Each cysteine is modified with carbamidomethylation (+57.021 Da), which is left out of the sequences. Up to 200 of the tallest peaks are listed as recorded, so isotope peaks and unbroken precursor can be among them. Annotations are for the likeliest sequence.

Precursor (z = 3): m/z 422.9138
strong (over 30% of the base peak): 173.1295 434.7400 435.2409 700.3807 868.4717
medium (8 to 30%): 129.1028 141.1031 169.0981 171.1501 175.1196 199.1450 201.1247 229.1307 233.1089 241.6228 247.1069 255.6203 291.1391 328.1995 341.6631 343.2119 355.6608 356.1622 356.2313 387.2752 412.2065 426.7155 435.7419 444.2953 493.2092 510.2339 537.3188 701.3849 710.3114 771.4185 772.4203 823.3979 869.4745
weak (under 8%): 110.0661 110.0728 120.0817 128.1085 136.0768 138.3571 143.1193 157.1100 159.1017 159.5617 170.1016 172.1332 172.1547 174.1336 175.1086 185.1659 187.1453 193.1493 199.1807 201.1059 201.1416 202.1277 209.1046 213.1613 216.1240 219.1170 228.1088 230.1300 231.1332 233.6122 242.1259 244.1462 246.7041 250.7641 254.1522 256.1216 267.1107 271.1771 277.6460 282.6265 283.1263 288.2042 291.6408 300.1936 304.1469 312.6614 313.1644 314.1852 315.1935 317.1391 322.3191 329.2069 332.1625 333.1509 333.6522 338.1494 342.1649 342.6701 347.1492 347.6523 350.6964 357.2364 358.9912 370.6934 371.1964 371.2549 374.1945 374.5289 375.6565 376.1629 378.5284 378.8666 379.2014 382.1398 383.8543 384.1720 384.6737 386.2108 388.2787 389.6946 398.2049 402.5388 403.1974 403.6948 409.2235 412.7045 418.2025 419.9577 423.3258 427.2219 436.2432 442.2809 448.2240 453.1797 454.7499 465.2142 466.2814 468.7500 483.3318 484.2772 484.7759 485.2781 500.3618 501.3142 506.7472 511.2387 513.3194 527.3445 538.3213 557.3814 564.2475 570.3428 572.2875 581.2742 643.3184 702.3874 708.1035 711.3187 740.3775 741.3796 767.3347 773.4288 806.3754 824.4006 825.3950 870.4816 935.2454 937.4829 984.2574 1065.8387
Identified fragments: y1-H2O 129.1028; immonium Y 136.0768; PA-CO internal 141.1031; PA internal 169.0981; PA internal isotope 170.1016; VV-CO internal 171.1501; VV-CO internal isotope 172.1547; a2 173.1295; a2 isotope 174.1336; LV-CO internal 185.1659; VV internal 199.1450; b2 201.1247; b2 isotope 202.1277; LV internal 213.1613; b3 300.1936; PAY internal 332.1625; y5++ 350.6964; y6++ 386.2108; PAYA internal 403.1974; y7++ 434.7400; y7++ isotope 435.2409; y7++ 2nd isotope 435.7419; y7++ 3rd isotope 436.2432; y3 466.2814; y8++ 484.2772; y4 537.3188; y4 isotope 538.3213; y5 700.3807; y5 isotope 701.3849; y5 2nd isotope 702.3874; y6 771.4185; y6 isotope 772.4203; y6 2nd isotope 773.4288; y7 868.4717; y7 isotope 869.4745; y7 2nd isotope 870.4816
Rank 1: SLVVPAYAYRK [almost certain]
Elemental formula: C60H95N15O15
Calculated mass: 1265.7132 Da
Share of listed intensity explained: 52%
Backbone bonds with an ion: 7 of 10
Species: Homo sapiens
Stretches of unproven order: S1-L2, Y9-K11

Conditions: Origin (species): Homo sapiens. Peptides were produced with trypsin as the protease. Ions fragmented via HCD.